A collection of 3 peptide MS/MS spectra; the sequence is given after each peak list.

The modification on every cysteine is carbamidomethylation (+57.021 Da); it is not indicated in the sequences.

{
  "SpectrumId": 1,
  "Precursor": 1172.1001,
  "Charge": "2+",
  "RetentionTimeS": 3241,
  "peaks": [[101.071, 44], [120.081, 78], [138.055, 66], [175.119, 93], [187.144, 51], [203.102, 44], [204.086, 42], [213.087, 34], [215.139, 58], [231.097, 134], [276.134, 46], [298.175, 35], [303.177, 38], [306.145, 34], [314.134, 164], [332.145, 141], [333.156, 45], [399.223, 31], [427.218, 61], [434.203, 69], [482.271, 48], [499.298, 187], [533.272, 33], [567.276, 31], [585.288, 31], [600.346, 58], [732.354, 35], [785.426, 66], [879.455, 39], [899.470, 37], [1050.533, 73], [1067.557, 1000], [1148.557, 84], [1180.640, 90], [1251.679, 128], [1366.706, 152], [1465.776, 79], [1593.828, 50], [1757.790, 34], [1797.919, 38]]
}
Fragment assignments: 175.12 y1+ | 303.18 y2+ | 499.30 y4+ | 600.35 y5+ | 785.43 y7+ | 899.47 y8+ | 1067.56 y10+ | 1180.64 y11+ | 1251.68 y12+ | 1366.71 y13+ | 1465.78 y14+ | 1593.83 y15+ | 1797.92 y17+ | 231.10 b2+ | 332.15 b3+ | 482.27 y4-NH3+ | 1050.53 y10-NH3+ | 213.09 b2-H2O+ | 314.13 b3-H2O+ | 427.22 b4-H2O+ | 585.29 b6-H2O+ | 732.35 b7-H2O+ | 203.10 a2+ | 187.14 internal TI-CO | 215.14 internal TI | 276.13 internal FQ | 298.18 internal TPV | 306.15 internal TGF | 333.16 internal GFQ | 399.22 internal VDAI | 434.20 internal TGFQ | 101.07 Imm-Q | 120.08 Imm-F
Best hit: TETITGFQVDAIPANGQTPVQR
Posterior probability: 99%
PTMs: none | Precursor mass error: -0.4 ppm | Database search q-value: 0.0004

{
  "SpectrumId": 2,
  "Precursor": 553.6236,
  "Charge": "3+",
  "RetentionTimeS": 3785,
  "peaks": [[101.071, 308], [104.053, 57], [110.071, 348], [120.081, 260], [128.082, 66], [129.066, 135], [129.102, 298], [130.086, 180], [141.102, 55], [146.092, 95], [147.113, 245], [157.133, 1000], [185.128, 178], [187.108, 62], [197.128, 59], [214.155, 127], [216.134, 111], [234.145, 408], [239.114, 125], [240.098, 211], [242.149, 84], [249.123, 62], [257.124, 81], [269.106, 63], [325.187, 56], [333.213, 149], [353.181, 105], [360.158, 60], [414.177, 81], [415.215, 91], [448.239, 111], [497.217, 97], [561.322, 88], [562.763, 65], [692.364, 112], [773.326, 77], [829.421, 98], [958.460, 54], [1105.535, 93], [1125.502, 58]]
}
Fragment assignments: 147.11 y1+ | 234.15 y2+ | 333.21 y3+ | 448.24 y4+ | 561.32 y5+ | 692.36 y6+ | 829.42 y7+ | 415.22 y7++ | 958.46 y8+ | 1105.54 y9+ | 185.13 b2+ | 129.10 y1-H2O+ | 130.09 y1-NH3+ | 216.13 y2-H2O+ | 157.13 a2+ | 187.11 internal VS | 214.16 internal LQ-CO | 242.15 internal LQ | 257.12 internal QQ | 269.11 internal HM | 360.16 internal MLD | 414.18 internal FEH | 497.22 internal HMLD | 101.07 Imm-Q | 104.05 Imm-M | 110.07 Imm-H | 120.08 Imm-F
Best hit: ALQQIFEHMLDVSK
Posterior probability: 99%
PTMs: none | Precursor mass error: -0.5 ppm | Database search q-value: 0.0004

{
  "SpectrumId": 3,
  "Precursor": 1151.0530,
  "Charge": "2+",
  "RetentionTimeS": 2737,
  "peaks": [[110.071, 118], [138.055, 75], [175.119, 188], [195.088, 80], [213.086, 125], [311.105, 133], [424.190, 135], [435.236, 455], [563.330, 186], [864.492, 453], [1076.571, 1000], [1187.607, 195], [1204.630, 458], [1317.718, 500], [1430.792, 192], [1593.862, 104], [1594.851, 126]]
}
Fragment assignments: 175.12 y1+ | 435.24 y3+ | 563.33 y4+ | 864.49 y7+ | 1076.57 y9+ | 1204.63 y10+ | 1317.72 y11+ | 1430.79 y12+ | 1593.86 y13+ | 1187.61 y10-NH3+ | 213.09 internal PD | 311.11 internal M[Oxidation]Y | 424.19 internal M[Oxidation]YL
Best hit: GGETSEM[Oxidation]YLIQPDTSIKPYR
Posterior probability: 90%
PTMs: oxidation on M7 | Precursor mass error: -3.5 ppm | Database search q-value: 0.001

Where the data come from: The sample originates from Mus musculus. The study used heparin affinity proteomics to identify heparin-binding proteins in pancreas and plasma of normal mice and mice with caerulein-induced acute pancreatitis. This dataset covers the heparin-bound fraction of plasma from normal mice and mice with acute pancreatitis. Experimental condition: strain: CD1; material: plasma; extract: heparin-bound fraction; health: normal pancreas. The proteins were cleaved with trypsin. Instrument = Q Exactive.